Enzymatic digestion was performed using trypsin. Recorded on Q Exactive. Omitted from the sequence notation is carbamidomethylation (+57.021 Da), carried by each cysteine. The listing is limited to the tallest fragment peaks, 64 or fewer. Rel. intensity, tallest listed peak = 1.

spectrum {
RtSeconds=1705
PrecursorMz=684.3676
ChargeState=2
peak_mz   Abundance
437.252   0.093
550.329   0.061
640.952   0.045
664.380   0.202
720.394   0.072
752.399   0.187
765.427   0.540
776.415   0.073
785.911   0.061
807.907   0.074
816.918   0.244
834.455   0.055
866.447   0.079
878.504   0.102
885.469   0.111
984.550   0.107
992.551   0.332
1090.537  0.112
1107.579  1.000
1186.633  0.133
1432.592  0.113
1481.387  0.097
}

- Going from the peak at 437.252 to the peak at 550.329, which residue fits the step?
  The residue mass of leucine or isoleucine (L/I) is 113.084, which matches the gap of 113.077.

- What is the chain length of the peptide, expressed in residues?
  11 residues.

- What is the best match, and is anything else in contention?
  FLDNLTNIYVR
Assignment confidence: 0.99

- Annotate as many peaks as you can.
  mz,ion
437.252,y3+
550.329,y4+
664.380,y5+
765.427,y6+
878.504,y7+
992.551,y8+
1107.579,y9+
1090.537,y9-NH3+

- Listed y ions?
  y3, y4, y5, y6, y7, y8 and y9.